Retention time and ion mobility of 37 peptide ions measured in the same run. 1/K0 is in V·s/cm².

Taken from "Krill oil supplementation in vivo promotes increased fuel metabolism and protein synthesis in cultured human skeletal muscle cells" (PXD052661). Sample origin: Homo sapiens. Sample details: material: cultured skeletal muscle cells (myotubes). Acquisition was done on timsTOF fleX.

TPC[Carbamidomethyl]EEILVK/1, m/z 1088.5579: 19.0 min, 1/K0 1.275
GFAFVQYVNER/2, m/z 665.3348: 32.8 min, 1/K0 0.890
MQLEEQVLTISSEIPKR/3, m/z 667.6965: 38.0 min, 1/K0 0.863
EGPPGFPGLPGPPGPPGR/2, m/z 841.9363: 35.7 min, 1/K0 0.990
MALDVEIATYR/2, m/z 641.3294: 32.9 min, 1/K0 0.863
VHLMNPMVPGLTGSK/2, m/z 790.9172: 29.4 min, 1/K0 0.956
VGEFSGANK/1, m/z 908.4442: 8.7 min, 1/K0 1.246
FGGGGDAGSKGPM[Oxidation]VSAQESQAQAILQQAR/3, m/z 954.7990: 29.0 min, 1/K0 0.919
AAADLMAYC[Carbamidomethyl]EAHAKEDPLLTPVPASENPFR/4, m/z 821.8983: 39.5 min, 1/K0 0.952
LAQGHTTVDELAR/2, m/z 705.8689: 13.0 min, 1/K0 0.895
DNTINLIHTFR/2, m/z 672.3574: 29.2 min, 1/K0 0.925
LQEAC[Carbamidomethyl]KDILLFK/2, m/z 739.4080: 27.9 min, 1/K0 0.944
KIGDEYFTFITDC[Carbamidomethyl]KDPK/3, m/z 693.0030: 30.4 min, 1/K0 0.895
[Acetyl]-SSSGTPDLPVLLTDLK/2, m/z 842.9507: 56.3 min, 1/K0 0.976
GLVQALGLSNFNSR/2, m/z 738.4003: 38.2 min, 1/K0 0.976
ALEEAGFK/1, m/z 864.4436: 13.8 min, 1/K0 1.234
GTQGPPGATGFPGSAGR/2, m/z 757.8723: 17.6 min, 1/K0 0.910
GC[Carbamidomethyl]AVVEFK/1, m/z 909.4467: 16.6 min, 1/K0 1.263
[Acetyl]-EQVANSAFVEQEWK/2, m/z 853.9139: 27.8 min, 1/K0 1.005
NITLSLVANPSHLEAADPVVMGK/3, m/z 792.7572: 41.2 min, 1/K0 0.955
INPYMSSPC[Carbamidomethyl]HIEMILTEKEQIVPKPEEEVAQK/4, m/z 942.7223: 36.9 min, 1/K0 0.962
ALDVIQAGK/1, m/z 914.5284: 17.5 min, 1/K0 1.272
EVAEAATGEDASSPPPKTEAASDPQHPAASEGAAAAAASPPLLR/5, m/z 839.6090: 24.7 min, 1/K0 0.983
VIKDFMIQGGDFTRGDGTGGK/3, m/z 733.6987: 25.5 min, 1/K0 0.883
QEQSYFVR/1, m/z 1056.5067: 14.7 min, 1/K0 1.270
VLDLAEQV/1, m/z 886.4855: 32.8 min, 1/K0 1.247
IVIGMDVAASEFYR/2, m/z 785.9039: 40.9 min, 1/K0 0.952
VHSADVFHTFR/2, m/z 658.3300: 16.9 min, 1/K0 0.900
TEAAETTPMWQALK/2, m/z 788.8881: 30.1 min, 1/K0 0.933
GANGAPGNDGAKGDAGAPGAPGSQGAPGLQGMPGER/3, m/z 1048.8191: 20.8 min, 1/K0 0.920
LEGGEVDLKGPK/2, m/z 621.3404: 14.0 min, 1/K0 0.869
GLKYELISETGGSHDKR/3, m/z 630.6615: 14.0 min, 1/K0 0.857
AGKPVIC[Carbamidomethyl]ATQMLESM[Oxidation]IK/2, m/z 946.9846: 30.6 min, 1/K0 1.059
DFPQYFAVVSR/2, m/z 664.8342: 39.4 min, 1/K0 0.887
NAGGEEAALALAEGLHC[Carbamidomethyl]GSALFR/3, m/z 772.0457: 45.2 min, 1/K0 0.955
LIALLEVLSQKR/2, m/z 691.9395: 43.0 min, 1/K0 0.945
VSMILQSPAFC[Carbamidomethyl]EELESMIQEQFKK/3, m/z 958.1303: 56.9 min, 1/K0 0.916